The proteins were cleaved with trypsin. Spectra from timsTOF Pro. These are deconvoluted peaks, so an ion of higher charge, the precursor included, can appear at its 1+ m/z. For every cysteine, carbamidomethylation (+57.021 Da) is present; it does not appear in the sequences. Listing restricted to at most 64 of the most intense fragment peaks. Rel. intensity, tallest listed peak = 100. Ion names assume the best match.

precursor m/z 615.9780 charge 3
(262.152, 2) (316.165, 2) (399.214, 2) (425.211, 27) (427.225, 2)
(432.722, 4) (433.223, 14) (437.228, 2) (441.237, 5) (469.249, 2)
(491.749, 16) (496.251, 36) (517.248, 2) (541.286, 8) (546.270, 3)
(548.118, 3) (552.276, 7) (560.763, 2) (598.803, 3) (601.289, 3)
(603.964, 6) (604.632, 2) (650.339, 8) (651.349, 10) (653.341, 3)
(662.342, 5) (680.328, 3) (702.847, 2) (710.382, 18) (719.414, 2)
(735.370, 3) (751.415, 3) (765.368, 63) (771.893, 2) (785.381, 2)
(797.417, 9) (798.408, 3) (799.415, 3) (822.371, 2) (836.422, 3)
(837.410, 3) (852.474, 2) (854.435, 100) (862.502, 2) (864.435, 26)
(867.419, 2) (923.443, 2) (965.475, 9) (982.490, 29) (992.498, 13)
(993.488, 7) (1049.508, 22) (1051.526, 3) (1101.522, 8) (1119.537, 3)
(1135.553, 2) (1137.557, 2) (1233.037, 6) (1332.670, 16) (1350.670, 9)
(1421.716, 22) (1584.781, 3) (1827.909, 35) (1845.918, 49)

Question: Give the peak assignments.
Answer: 262.152 y2; 399.214 y6++; 425.211 y3; 432.722 b7++; 437.228 b3; 491.749 y8++; 496.251 y4; 541.286 y9++; 598.803 y10++; 650.339 b5; 702.847 b12-NH3++; 710.382 y5; 765.368 b6; 797.417 y6; 798.408 y13++; 836.422 b14++; 837.410 y7-NH3; 854.435 y7; 864.435 b7; 965.475 y8-NH3; 982.490 y8; 992.498 b8; 1049.508 b9; 1119.537 b10-NH3; 1332.670 b11-H2O; 1350.670 b11; 1421.716 b12; 1584.781 b13; 1845.918 precursor

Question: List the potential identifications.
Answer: {"HLWNVDVQGSK[hydroxyisobutyryl]AYSR": 0.90}

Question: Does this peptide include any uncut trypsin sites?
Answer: No missed cleavages.

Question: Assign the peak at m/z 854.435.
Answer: The ion observed at m/z 854.435 is y7. It represents the last 7 residues (GSKAYSR), charge 1+.

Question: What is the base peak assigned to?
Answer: That peak, m/z 854.435, is y7: the last 7 residues (GSKAYSR), charge 1+.